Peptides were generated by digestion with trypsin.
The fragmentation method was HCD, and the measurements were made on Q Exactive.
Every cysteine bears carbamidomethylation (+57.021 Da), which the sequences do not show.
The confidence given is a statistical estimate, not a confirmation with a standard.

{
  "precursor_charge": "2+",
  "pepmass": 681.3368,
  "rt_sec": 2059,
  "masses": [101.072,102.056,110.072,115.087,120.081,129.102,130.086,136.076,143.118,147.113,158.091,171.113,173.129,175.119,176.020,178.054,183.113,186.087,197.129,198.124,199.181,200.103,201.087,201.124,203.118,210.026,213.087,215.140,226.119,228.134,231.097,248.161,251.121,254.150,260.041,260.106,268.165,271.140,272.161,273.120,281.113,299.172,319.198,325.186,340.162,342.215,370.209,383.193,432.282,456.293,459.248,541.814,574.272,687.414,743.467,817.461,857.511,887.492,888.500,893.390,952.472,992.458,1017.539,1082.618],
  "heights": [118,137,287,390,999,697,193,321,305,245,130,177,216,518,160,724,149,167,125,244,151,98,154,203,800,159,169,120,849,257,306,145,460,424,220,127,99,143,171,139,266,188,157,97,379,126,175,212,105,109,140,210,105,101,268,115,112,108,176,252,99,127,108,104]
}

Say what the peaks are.
y1: 175.119
y3: 459.248
y4: 574.272
y7: 893.390
y8: 992.458
b3: 228.134
b4: 299.172
b5: 370.209
y1-NH3: 158.091
a2: 101.072
a5: 342.215
Imm-H: 110.072
Imm-F: 120.081

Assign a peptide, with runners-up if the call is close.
{"GAVAAVGFDDFHR": "90%"}

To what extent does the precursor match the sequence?
Compared with the calculated m/z (681.3335), the error amounts to +4.9 ppm.

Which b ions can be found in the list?
b3, b4 and b5.